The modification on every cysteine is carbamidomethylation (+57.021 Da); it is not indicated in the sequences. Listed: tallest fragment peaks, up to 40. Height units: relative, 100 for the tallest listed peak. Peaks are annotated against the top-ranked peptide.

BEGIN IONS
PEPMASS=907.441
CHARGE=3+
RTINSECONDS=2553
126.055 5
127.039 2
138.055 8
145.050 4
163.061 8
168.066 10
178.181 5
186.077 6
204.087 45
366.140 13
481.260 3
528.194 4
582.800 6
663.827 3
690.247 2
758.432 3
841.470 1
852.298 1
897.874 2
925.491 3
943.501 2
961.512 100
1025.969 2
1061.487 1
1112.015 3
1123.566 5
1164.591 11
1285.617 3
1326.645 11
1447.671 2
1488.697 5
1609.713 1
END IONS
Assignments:
1025.969  y19++
1061.487  y20++
1112.015  y21++
Putative peptide: VLDGLTAGSSSASQQQQQQQHPPGN[Deamidated]R
Chance of being right: 10%
Competing matches: VLDGLTAGSSSASQQQQQQ[Deamidated]QHPPGNR (prob. 5%); VLDGLTAGSSSASQQQQQQQ[Deamidated]HPPGNR (prob. 5%); VLDGLTAGSSSASQQQQQ[Deamidated]QQHPPGNR (prob. 5%); anything else (prob. 75%)
Localization is not certain.

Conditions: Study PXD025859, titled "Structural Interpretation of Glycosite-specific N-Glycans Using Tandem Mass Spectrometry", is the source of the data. Conditions of this sample: organism: Mus musculus; material: brain; treatment: fucosidase. The enzyme used for digestion was trypsin. Run on Orbitrap Fusion Lumos, fragmented with HCD.